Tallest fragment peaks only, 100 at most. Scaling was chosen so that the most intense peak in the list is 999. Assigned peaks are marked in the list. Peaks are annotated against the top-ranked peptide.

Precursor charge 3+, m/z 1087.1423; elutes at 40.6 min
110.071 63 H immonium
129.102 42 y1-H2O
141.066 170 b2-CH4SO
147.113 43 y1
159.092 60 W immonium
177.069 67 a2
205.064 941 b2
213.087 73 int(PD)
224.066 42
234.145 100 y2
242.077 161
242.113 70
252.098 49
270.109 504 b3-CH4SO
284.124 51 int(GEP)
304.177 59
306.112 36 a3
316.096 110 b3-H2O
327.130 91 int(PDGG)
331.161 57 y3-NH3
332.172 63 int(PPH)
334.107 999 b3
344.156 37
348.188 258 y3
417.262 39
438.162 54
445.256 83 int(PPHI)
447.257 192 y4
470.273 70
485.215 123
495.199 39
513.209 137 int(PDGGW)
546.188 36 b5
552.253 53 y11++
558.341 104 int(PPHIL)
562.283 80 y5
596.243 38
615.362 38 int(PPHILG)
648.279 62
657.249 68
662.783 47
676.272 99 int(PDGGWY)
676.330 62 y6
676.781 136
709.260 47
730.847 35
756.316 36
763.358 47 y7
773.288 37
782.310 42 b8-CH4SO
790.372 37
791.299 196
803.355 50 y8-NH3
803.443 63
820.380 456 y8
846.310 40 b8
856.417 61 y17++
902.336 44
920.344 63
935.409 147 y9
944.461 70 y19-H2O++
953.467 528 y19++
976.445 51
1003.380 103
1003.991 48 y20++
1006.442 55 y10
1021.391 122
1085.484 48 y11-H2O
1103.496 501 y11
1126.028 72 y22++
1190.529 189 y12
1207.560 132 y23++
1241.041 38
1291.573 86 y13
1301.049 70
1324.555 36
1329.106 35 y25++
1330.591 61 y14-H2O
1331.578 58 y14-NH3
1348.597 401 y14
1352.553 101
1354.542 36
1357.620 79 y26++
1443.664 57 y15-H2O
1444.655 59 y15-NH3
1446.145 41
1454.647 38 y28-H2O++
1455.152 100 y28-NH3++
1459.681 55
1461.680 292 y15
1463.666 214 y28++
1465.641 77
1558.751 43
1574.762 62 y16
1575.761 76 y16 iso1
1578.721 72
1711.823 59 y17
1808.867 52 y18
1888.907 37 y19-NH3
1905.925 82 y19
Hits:
  M[Oxidation]GEPDGGWYDETPPHILGTSPADGSNDVNSK - firm, 99%
Monoisotopic mass: 3258.4048 Da | Precursor mass error: +0.1 ppm | Explained intensity: 78% | Precursor neutral mass: 3258.405 Da | Order not shown by the fragments: M1-G2, P4-D5, G7-W8, D10-E11

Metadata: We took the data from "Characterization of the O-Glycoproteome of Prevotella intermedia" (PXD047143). The biological source of the sample is Prevotella intermedia ATCC 25611 = DSM 20706. Experimental condition: strain: ATCC 25611. Protease used: trypsin. The spectra were recorded on Orbitrap Fusion Lumos.